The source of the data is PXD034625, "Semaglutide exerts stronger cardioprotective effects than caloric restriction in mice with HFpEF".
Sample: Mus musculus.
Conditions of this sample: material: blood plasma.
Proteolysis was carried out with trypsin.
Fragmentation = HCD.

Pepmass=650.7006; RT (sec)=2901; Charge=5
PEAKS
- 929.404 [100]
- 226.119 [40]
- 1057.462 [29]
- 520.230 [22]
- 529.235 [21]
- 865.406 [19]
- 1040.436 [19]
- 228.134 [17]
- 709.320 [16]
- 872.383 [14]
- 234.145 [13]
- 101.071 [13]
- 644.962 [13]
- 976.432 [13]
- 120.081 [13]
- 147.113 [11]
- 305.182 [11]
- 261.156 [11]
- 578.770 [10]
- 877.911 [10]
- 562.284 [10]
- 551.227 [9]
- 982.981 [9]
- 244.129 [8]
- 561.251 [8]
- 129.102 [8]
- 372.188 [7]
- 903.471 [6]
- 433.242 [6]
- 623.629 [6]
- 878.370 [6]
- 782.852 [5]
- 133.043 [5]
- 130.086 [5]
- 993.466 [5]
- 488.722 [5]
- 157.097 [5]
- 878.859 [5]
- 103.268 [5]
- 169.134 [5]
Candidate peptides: {"KTHTTC(+57.02)PDC(+57.02)PSPIDLSNPSALEAATESLAK plus a calcium ion in place of two protons (+37.947 Da), site not determined": "toss-up, 40%"}
Ion assignments:
147.113: y1
877.911: y17²⁺
982.981: y19²⁺
551.227: b9²⁺
129.102: y1-H2O
130.086: y1-NH3
226.119: b4-NH3²⁺
133.043: Imm-C(cam)